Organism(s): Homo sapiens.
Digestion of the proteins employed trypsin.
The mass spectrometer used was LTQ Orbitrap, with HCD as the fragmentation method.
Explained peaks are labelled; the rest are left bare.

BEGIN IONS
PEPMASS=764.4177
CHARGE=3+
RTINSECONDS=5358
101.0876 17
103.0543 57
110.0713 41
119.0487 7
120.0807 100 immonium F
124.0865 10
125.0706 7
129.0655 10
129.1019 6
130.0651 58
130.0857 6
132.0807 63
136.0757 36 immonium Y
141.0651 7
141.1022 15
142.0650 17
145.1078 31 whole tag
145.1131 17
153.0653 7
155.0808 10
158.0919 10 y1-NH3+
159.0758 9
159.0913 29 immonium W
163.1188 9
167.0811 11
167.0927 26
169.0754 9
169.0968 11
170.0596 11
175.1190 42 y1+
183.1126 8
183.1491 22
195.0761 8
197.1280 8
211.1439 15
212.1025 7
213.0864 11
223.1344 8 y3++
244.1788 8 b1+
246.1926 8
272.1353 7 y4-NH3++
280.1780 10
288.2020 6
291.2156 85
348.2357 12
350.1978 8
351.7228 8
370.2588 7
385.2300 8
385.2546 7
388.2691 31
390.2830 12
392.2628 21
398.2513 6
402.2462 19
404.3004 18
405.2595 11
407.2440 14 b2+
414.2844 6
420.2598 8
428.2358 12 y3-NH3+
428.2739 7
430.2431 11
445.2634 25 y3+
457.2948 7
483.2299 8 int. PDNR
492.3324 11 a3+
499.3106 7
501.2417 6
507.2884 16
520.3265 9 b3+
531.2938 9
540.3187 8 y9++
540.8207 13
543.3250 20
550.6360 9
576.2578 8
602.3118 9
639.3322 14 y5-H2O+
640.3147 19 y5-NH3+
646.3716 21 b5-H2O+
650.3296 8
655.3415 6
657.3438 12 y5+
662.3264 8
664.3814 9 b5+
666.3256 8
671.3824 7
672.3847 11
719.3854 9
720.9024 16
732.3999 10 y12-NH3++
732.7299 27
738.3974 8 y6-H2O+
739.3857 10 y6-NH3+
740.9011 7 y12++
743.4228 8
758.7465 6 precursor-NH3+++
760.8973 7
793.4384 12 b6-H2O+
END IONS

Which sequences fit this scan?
{"(itraq4)-VYIGSFWSQPLLVPDNRR": "99%"}

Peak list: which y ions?
y1, y3, y5, y9 and y12.

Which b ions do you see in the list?
b1, b2, b3 and b5.

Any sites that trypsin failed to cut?
1 missed: after R17.